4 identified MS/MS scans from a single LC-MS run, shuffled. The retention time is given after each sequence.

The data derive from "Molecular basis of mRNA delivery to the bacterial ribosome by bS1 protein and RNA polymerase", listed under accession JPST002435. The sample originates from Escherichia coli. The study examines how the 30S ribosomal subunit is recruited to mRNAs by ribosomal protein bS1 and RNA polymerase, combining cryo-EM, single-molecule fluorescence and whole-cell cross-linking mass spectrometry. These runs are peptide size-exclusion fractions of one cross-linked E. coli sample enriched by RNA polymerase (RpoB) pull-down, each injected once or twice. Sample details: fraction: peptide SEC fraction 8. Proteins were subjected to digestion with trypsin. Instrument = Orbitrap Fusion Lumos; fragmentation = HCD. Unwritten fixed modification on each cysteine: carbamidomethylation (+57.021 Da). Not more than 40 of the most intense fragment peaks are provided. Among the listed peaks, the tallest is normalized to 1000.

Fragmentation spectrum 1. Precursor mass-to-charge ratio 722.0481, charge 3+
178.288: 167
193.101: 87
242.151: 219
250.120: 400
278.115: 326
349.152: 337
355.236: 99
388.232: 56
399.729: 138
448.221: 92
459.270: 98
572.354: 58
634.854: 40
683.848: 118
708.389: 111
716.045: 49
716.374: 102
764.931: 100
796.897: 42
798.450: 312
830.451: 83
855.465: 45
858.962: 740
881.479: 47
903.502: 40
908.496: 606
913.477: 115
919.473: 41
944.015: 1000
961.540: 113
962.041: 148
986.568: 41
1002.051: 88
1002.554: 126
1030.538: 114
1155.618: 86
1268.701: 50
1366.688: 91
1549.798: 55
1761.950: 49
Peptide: NYAVGMLFLNKDPELAAAAR - high
Ion assignments:
a2	250.120
b2	278.115
b3	349.152
y4	388.232
y8²⁺	399.729
b4	448.221
y5	459.270
y6	572.354
y12²⁺	634.854
b12²⁺	683.848
y13²⁺	708.389
precursor-H2O³⁺	716.045
precursor-NH3³⁺	716.374
y14²⁺	764.931
b14²⁺	796.897
y8	798.450
y15²⁺	830.451
y16²⁺	858.962
y17²⁺	908.496
y9	913.477
y18²⁺	944.015
y11	1155.618
y12	1268.701
b12	1366.688
RT (min): 66.8

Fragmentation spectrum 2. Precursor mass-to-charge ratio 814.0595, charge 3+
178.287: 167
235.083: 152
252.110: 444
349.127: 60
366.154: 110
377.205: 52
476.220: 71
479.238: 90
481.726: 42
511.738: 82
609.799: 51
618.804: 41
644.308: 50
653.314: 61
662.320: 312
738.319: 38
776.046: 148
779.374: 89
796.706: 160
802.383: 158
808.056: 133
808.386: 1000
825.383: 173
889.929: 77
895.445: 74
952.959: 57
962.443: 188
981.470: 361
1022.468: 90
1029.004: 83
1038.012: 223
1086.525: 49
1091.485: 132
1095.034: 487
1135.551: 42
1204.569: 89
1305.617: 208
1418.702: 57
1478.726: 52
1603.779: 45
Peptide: NHNLGDSVNALTLEHYPGMTEK - high
Ion assignments:
b2-NH3	235.083
b2	252.110
b3-NH3	349.127
b3	366.154
y3	377.205
b9²⁺	476.220
b4	479.238
y8²⁺	481.726
b10²⁺	511.738
b12-H2O²⁺	609.799
b12²⁺	618.804
y6-H2O	644.308
y11²⁺	653.314
y6	662.320
b7	738.319
y21³⁺	776.046
precursor-H2O³⁺	808.056
y7	825.383
b16²⁺	889.929
y16²⁺	895.445
y17²⁺	952.959
y8	962.443
y18²⁺	981.470
b10	1022.468
y19-H2O²⁺	1029.004
y19²⁺	1038.012
y20-NH3²⁺	1086.525
y9	1091.485
y20²⁺	1095.034
b11	1135.551
y10	1204.569
y11	1305.617
y12	1418.702
b14	1478.726
y14	1603.779
RT (min): 45.5

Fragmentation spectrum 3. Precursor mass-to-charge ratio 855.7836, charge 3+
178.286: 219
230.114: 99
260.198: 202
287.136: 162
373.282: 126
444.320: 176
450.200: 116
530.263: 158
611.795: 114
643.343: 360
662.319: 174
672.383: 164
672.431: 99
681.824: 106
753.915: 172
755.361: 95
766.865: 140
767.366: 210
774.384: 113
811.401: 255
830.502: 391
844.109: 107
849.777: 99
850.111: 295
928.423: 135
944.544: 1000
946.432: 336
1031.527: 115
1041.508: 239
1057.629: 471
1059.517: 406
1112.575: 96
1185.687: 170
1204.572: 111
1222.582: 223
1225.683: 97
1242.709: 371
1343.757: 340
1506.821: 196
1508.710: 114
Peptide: QTISLGGCEIYTGQLNGTEVALLK - high
Ion assignments:
b2	230.114
y2	260.198
internal TGQ	287.136
y3	373.282
y4	444.320
internal YTGQ	450.200
y13²⁺	672.383
y6	672.431
y14²⁺	753.915
y8	830.502
precursor-H2O³⁺	849.777
precursor-NH3³⁺	850.111
b9-H2O	928.423
y9	944.544
b9	946.432
a10	1031.527
b10-H2O	1041.508
y10	1057.629
b10	1059.517
y11	1185.687
b11-H2O	1204.572
b11	1222.582
y12-NH3	1225.683
y12	1242.709
y13	1343.757
y14	1506.821
b14	1508.710
RT (min): 78.6

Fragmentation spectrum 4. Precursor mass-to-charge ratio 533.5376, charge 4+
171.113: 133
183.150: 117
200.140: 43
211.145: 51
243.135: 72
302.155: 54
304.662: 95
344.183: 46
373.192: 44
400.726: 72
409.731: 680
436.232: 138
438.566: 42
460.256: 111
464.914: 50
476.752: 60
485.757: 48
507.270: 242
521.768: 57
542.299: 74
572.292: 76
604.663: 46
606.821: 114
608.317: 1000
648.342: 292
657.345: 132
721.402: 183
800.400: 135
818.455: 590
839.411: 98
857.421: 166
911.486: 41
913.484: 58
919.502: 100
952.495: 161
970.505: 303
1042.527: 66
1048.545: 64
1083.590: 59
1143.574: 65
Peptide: GLMAKPDGSIIETPITANFR - high
Ion assignments:
b2	171.113
internal PI-CO	183.150
internal AK	200.140
internal PI	211.145
internal IE	243.135
b3	302.155
y5²⁺	304.662
internal IET	344.183
b4	373.192
y7-H2O²⁺	400.726
y7²⁺	409.731
y3	436.232
y8²⁺	460.256
b10-H2O²⁺	476.752
b10²⁺	485.757
y4	507.270
b11²⁺	542.299
b12²⁺	606.821
y5	608.317
b13-H2O²⁺	648.342
b13²⁺	657.345
y6	721.402
y7	818.455
b9-H2O	839.411
b9	857.421
y8	919.502
b10-H2O	952.495
b10	970.505
y9	1048.545
b11	1083.590
RT (min): 62.7